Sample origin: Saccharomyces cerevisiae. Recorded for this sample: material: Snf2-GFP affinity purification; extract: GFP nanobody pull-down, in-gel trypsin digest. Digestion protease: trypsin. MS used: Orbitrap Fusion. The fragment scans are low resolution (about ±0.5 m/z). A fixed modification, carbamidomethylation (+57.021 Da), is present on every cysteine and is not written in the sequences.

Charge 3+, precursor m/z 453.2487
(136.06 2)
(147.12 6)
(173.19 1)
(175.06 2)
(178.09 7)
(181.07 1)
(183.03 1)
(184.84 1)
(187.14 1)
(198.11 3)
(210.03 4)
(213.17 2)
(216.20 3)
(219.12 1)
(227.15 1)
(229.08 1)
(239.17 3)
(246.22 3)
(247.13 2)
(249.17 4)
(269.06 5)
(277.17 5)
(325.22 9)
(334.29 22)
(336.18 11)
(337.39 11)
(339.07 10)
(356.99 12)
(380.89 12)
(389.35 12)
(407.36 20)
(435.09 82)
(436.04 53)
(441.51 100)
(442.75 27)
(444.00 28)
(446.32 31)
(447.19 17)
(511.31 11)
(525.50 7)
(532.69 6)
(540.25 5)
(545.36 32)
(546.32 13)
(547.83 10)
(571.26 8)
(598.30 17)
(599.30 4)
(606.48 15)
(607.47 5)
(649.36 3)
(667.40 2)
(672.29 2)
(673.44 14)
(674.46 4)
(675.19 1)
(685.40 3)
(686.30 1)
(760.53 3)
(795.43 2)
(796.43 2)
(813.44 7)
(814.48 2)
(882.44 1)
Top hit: IKESSEIPQQAK (more likely than not)
Neutral mass: 1356.724 Da
Annotation:
- 545.36: b5
- 407.36: y7++
- 606.48: b11++
- 546.32: b5 13C
- 571.26: y5
- 813.44: y7
- 147.12: y1
- 667.40: y6-NH3
- 795.43: y7-H2O
- 814.48: y7 13C